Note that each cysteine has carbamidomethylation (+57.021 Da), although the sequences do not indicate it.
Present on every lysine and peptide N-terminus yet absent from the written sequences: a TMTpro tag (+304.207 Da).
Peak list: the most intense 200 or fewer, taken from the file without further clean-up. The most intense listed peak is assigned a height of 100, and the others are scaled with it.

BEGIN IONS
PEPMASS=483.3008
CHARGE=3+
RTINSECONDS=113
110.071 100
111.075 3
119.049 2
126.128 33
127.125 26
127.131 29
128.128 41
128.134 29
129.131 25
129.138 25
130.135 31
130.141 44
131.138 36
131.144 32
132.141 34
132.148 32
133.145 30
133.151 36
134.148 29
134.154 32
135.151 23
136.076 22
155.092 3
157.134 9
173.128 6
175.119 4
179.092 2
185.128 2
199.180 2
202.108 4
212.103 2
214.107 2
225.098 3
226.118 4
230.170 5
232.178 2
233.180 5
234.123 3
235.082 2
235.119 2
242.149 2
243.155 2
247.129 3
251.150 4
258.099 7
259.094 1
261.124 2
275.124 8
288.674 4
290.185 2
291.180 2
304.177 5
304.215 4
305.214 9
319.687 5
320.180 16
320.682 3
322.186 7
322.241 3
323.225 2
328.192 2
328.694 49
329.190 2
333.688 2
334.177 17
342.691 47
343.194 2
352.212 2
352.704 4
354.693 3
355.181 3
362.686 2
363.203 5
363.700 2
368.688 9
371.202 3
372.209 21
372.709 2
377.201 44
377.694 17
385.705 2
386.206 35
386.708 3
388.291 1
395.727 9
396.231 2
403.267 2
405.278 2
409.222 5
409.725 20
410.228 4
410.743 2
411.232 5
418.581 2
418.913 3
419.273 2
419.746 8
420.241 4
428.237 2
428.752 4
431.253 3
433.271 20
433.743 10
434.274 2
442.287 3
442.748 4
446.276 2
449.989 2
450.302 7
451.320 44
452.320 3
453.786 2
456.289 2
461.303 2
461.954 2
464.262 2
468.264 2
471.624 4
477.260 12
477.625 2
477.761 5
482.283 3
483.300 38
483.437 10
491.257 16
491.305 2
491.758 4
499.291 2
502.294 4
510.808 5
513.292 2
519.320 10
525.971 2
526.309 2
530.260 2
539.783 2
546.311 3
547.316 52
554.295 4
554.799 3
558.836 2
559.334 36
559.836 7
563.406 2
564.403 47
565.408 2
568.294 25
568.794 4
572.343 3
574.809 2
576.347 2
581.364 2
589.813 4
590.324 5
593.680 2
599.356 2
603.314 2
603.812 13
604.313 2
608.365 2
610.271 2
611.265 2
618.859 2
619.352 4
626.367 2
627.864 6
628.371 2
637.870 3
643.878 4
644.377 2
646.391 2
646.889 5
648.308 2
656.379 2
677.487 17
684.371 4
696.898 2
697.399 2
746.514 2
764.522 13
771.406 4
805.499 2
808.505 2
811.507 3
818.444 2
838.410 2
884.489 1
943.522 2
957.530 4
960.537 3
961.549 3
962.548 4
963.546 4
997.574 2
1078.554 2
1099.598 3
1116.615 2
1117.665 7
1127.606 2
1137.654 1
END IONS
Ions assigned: y1 +K at 451.320; y2 +L at 564.403; y3 +I at 677.487; y4 +S at 764.522; b1 +Q at 433.271; b2 +N at 547.316; b3 +H at 684.371; b3^2+ at 342.691; b4 +S at 771.406; b4^2+ at 386.206; b5 +I at 884.489; b5^2+ at 442.748; b6 +L at 997.574; b6^2+ at 499.291; y4-18 at 746.514; y5-18^2+ at 442.287; b3-18^2+ at 333.688; b3-17^2+ at 334.177; b4-18^2+ at 377.201; b4-17^2+ at 377.694; b5-18^2+ at 433.743; a1 at 405.278; a2 at 519.320; a3 at 656.379; p-17^3+ at 477.625; p^3+ at 483.300; internal-HS at 225.098; immonium H at 110.071; cleaved tag at 305.214; reporter ion at 126.128; reporter ion at 127.125; reporter ion at 127.131; reporter ion at 128.128; reporter ion at 128.134; reporter ion at 129.131; reporter ion at 129.138; reporter ion at 130.135; reporter ion at 130.141; reporter ion at 131.138; reporter ion at 131.144; reporter ion at 132.141; reporter ion at 132.148; reporter ion at 133.145; reporter ion at 133.151; reporter ion at 134.148; reporter ion at 134.154; reporter ion at 135.151; immonium H isotope at 111.075; b3^2+ isotope at 343.194; b4^2+ isotope at 386.708; b1 isotope at 434.274; y1 isotope at 452.320; y2 isotope at 565.408
Suggested sequence: QNHSILK (0.99)
Modified residues: only the fixed ones
Formula: C52[13C]14H112N14[15N]4O17
Calculated mass: 1446.8804 Da
Error: +0.1 ppm
Intensity explained: 63%
Organism: Homo sapiens
Order not fixed by the main ion series: none

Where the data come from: The origin of the sample is Homo sapiens. Conditions of this sample: run type: fraction series; material: spinal cord tissue; extract: high-pH reversed-phase peptide fraction; fraction: 05. The proteins were cleaved with trypsin. The peptide ions were fragmented by HCD; the mass spectrometer was Orbitrap Astral.